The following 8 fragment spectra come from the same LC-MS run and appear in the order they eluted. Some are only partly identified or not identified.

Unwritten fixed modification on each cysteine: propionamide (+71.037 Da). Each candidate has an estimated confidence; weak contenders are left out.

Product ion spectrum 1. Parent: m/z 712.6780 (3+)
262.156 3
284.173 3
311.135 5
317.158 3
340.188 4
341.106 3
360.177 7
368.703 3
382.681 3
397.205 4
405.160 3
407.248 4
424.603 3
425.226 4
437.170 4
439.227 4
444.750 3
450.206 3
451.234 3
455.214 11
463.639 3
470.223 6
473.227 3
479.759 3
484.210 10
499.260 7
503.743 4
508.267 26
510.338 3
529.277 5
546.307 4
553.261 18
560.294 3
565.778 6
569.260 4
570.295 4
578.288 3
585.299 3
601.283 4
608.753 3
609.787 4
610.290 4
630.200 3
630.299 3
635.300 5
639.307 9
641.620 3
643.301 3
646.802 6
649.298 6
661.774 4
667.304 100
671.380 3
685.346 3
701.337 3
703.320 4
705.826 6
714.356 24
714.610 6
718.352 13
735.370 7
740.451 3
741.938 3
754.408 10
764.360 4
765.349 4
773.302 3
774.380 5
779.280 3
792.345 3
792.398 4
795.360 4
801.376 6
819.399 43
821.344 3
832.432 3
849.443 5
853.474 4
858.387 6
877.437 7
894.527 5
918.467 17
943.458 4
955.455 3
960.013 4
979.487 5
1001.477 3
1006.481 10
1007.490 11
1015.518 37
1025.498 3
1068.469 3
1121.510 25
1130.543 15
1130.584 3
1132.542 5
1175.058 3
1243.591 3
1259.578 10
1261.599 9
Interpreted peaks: 284.173 -> y2; 311.135 -> b3; 340.188 -> internal-PLE; 437.170 -> internal-TGDY; 455.214 -> internal-PLED; 470.223 -> internal-PVTGD; 499.260 -> y9-H2O++; 508.267 -> y9++; 529.277 -> y4-NH3; 546.307 -> y4; 553.261 -> b5; 565.778 -> y10++; 630.299 -> y11++; 639.307 -> a6; 649.298 -> b6-H2O; 667.304 -> b6; 718.352 -> y6; 735.370 -> y13++; 764.360 -> b7; 792.398 -> y14++; 819.399 -> y7; 849.443 -> a8; 877.437 -> b8; 918.467 -> y8; 1006.481 -> b9; 1007.490 -> b9 isotope; 1015.518 -> y9; 1121.510 -> b10; 1130.543 -> y10; 1259.578 -> y11
Possible identities:
1) QAE[Dehydrated]IENPLEDPVTGDYVHK [60%]
2) QAEIE[Dehydrated]NPLEDPVTGDYVHK [25%]
3) another sequence or form [15%]

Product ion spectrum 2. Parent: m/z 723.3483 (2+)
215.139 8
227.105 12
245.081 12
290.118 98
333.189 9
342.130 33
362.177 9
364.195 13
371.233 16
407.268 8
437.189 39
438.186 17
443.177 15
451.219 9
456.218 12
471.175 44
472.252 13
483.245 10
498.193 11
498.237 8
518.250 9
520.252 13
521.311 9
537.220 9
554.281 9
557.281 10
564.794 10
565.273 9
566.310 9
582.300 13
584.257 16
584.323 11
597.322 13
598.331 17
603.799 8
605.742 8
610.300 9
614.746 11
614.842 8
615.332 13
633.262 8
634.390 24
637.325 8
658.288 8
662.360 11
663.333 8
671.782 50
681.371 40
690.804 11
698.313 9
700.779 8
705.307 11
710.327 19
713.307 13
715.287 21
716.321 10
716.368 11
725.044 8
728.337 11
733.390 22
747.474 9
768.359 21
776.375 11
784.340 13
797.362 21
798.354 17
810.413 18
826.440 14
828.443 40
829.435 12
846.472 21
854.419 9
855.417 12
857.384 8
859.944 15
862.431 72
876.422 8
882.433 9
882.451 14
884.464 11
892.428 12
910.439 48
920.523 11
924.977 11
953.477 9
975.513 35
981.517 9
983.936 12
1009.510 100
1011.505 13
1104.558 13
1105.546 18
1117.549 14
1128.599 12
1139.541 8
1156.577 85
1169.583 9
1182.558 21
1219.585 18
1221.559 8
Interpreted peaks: 290.118 -> y2; 437.189 -> y3; 582.300 -> internal-PFHSL; 681.371 -> internal-PFHSLV; 710.327 -> b6; 797.362 -> b7; 855.417 -> y7-H2O; 882.451 -> a8; 892.428 -> b8-H2O; 910.439 -> b8; 981.517 -> a9; 1009.510 -> b9; 1117.549 -> y9; 1139.541 -> b10-NH3; 1156.577 -> b10
Possible identities:
1) DNVPFHSLVFPC [99%]

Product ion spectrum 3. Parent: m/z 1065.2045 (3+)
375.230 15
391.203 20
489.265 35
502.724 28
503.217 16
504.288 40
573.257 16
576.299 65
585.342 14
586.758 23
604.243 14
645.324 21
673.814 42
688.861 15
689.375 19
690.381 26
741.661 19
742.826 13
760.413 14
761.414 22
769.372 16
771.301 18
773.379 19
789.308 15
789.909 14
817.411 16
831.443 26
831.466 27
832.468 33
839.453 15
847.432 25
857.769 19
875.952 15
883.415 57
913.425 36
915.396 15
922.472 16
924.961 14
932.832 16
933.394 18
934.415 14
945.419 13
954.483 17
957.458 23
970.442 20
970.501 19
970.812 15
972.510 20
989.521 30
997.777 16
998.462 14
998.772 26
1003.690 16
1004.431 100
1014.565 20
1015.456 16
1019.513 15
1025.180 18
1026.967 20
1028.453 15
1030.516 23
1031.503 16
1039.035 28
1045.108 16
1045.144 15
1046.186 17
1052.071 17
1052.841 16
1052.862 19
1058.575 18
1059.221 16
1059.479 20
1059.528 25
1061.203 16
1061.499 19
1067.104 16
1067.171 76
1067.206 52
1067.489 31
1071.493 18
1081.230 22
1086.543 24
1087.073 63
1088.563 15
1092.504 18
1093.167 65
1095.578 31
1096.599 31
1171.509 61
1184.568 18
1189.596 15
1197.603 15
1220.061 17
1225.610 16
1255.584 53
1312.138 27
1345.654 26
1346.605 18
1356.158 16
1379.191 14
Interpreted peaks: none
Possible identities: unknown

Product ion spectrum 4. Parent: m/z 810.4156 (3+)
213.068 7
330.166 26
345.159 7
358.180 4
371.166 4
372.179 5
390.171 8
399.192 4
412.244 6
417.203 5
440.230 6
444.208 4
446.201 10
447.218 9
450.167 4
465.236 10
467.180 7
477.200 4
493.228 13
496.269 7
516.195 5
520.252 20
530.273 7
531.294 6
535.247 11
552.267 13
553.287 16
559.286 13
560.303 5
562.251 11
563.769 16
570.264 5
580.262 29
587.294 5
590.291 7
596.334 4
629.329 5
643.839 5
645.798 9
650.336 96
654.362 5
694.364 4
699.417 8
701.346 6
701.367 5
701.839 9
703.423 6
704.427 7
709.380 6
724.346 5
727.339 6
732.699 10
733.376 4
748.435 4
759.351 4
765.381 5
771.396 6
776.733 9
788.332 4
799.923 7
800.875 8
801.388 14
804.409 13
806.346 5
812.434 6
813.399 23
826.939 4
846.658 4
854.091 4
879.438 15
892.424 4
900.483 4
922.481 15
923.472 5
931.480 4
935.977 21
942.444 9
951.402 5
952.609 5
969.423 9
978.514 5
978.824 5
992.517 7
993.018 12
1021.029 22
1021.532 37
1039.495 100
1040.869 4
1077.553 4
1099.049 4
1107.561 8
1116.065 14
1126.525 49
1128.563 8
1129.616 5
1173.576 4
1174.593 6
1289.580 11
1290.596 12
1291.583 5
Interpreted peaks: 446.201 -> b4; 530.273 -> y8++; 531.294 -> a5; 559.286 -> b5; 587.294 -> y9++; 643.839 -> y10++; 654.362 -> b6-H2O; 748.435 -> y6; 765.381 -> y12++; 776.733 -> y19+++; 804.409 -> p-H2O+++; 879.438 -> y14++; 900.483 -> b8; 922.481 -> y7; 935.977 -> y15++; 992.517 -> y16++; 993.018 -> y16++ isotope; 1021.029 -> y17++; 1021.532 -> y17++ isotope; 1107.561 -> y18-NH3++; 1116.065 -> y18++; 1173.576 -> y9
Possible identities:
1) TPW[Trp->Kynurenin]GIIEVENLNHCEFALLR [90%]

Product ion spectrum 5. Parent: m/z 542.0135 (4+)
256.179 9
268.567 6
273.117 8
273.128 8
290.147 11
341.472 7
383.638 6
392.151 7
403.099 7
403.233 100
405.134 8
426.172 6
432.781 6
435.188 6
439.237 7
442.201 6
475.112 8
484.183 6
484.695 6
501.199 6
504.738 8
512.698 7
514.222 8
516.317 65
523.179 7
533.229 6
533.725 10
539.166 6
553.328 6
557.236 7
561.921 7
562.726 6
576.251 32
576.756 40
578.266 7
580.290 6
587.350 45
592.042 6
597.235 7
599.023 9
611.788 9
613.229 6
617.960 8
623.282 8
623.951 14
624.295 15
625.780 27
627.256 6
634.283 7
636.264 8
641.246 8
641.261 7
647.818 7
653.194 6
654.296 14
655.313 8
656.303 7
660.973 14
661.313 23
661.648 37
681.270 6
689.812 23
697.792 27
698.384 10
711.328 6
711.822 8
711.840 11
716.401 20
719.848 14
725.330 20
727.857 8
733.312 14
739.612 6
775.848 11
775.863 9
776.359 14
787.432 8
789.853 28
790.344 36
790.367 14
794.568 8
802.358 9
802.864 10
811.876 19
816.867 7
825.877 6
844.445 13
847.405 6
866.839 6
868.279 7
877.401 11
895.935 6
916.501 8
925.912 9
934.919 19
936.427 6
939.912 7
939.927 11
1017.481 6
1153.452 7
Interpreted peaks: 273.117 -> y2-NH3; 290.147 -> y2; 403.233 -> y3; 516.317 -> y4; 587.350 -> y5; 654.296 -> y13-H2O++; 698.384 -> y6-H2O; 711.328 -> y14-NH3++; 716.401 -> y6; 719.848 -> y14++; 775.848 -> y15-NH3++; 787.432 -> y7; 844.445 -> y8; 877.401 -> y17++; 925.912 -> y18-NH3++
Possible identities:
1) ALINADELASDVAGAEALLDR with a calcium ion in place of two protons (+37.947 Da) (unlocalised) [40%]
2) another sequence or form [60%]

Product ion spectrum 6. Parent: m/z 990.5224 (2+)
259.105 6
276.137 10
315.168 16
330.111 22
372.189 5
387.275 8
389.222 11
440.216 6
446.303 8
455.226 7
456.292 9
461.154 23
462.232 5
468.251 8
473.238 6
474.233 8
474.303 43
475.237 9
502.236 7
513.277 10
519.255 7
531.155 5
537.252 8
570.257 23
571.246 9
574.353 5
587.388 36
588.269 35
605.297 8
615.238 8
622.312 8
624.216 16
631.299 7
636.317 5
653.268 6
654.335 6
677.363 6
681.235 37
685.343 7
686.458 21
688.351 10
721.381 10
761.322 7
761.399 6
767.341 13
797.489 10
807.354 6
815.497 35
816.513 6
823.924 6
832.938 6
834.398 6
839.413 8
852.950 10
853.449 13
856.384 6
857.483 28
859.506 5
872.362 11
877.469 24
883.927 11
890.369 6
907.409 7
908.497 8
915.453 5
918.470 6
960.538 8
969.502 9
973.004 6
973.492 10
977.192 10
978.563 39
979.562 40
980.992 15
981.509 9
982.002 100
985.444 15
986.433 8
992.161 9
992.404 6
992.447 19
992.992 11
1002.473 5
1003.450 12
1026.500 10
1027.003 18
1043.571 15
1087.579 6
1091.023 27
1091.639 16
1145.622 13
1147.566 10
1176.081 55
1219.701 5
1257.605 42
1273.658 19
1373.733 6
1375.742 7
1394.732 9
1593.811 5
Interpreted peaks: 259.105 -> b2-NH3; 276.137 -> b2; 372.189 -> b3-NH3; 387.275 -> y3; 389.222 -> b3; 440.216 -> internal-QLT[Dehydrated]D; 455.226 -> b4-NH3; 456.292 -> y4-H2O; 474.303 -> y4; 570.257 -> b5-NH3; 587.388 -> y5; 686.458 -> y6; 761.322 -> b6; 797.489 -> y7-H2O; 815.497 -> y7; 852.950 -> y14++; 853.449 -> y14++ isotope; 872.362 -> b7-NH3; 960.538 -> y8-H2O; 978.563 -> y8; 979.562 -> y8 isotope; 981.509 -> p-H2O++; 982.002 -> p-NH3++; 985.444 -> b8-NH3; 1002.473 -> b8; 1091.639 -> y9; 1219.701 -> y10; 1375.742 -> y11-H2O
Possible identities:
1) FQLT[Dehydrated]DCQIYEVLSVIR [50%]
2) FQLTD[Dehydrated]CQIYEVLSVIR [35%]

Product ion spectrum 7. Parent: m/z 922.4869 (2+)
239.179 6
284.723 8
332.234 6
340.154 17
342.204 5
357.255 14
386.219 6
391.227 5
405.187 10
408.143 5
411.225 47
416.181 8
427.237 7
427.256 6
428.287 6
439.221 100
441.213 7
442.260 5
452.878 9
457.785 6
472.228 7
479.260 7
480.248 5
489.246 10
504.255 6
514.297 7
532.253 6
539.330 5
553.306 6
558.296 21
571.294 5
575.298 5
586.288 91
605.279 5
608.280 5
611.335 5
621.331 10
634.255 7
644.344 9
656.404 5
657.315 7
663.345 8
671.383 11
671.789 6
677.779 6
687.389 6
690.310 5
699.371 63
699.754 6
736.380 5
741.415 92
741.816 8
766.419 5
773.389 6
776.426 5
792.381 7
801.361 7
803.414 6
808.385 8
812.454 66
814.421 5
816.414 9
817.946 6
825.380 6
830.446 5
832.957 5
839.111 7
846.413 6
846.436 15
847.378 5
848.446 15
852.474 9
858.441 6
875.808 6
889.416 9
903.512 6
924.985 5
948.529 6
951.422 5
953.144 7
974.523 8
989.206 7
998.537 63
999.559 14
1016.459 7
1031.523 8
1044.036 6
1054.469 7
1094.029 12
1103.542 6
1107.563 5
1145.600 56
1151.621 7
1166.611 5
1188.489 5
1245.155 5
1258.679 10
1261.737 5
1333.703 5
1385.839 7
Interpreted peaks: 340.154 -> b3; 357.255 -> y3; 411.225 -> a4; 428.287 -> y4; 439.221 -> b4; 558.296 -> a5; 586.288 -> b5; 621.331 -> y11-NH3++; 699.371 -> b6; 741.415 -> y7; 812.454 -> y8; 846.436 -> b7; 858.441 -> y15-NH3++; 998.537 -> y9; 1103.542 -> b9; 1145.600 -> y10; 1258.679 -> y11
Possible identities:
1) [Glu->pyro-Glu]-EDLVFIFWAPESAPLK [75%]
2) another sequence or form [25%]

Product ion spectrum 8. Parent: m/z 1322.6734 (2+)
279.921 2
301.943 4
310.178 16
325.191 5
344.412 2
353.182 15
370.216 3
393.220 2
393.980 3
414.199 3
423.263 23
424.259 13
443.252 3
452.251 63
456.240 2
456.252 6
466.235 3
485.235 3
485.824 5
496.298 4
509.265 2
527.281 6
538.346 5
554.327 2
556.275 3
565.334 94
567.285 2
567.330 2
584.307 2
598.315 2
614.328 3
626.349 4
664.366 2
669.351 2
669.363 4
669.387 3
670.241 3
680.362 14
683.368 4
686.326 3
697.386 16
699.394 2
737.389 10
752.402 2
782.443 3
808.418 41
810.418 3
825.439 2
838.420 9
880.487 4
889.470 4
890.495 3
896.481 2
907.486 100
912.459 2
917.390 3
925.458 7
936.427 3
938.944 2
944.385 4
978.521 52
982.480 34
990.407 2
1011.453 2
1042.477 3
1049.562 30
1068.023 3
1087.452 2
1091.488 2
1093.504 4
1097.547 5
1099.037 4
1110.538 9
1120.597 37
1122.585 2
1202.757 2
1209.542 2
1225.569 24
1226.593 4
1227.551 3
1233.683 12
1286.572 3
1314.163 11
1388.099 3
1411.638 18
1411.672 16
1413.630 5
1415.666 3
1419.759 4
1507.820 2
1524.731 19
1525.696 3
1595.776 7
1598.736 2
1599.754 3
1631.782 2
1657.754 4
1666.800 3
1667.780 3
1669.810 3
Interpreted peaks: 310.178 -> y2; 353.182 -> b4; 414.199 -> internal-DQVA; 423.263 -> y3; 452.251 -> b5; 565.334 -> b6; 680.362 -> b7; 737.389 -> y6; 808.418 -> b8; 838.420 -> y7; 889.470 -> b9-H2O; 907.486 -> b9; 925.458 -> y8; 978.521 -> b10; 982.480 -> y9; 1049.562 -> b11; 1093.504 -> y10-NH3; 1110.538 -> y10; 1120.597 -> b12; 1225.569 -> y11; 1233.683 -> b13; 1314.163 -> p-NH3++; 1411.638 -> y12; 1419.759 -> b14; 1524.731 -> y13; 1595.776 -> y14; 1666.800 -> y15
Possible identities:
1) [Glu->pyro-Glu]-ELGAVIDQVAAALWDQGSTNEALYK [75%]
2) another sequence or form [25%]

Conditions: Taxon: Homo sapiens. Sample details: material: cerebral cortex; clinical group: chronic traumatic encephalopathy; extract: sarkosyl-insoluble fraction. Protease for the digest: trypsin. Run on timsTOF Pro.